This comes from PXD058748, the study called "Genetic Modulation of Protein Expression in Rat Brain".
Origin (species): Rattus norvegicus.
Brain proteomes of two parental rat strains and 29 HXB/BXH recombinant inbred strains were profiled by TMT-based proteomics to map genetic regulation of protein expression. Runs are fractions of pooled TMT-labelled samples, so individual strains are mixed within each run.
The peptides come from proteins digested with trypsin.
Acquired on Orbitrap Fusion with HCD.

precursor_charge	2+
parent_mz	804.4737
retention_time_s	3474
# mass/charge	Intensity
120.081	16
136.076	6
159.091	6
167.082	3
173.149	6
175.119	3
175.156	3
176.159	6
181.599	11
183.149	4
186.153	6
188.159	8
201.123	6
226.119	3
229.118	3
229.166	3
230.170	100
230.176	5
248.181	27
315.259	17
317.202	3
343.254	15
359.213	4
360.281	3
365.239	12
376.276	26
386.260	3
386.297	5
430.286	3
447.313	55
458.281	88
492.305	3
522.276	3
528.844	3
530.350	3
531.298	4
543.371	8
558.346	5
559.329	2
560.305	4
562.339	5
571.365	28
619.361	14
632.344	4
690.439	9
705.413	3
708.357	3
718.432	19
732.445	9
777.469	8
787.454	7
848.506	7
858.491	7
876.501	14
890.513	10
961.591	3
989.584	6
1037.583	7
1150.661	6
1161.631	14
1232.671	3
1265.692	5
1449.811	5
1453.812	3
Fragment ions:
- 230.170: intact tag
- 458.281: b2
- 447.313: y2
- 571.365: b3
- 376.276: y1
- 718.432: b4
- 315.259: a1
- 120.081: F immonium
- 343.254: b1
- 876.501: b6
- 619.361: y4
- 1161.631: b9
- 890.513: y7
- 690.439: a4
- 732.445: y5
- 543.371: a3
- 858.491: b6-H2O
- 787.454: b5-H2O
- 848.506: a6
- 1037.583: y8
- 989.584: b7
- 201.123: int(DL-CO)
- 1150.661: y9
- 562.339: y3
- 1265.692: y10
- 1232.671: b10
- 961.591: a7
- 229.118: int(DL)
- 430.286: a2
Matches:
1. [TMT6plex]-LDLFSALGDAK[TMT6plex] (0.99)
Modifications: a TMT 6/10/11-plex tag on the N-terminus and a TMT 6/10/11-plex tag on K11
Theoretical neutral mass: 1606.9336 Da
Error: -0.5 ppm
Share of listed intensity explained: 73%
Residues the ladder does not order: S5-A6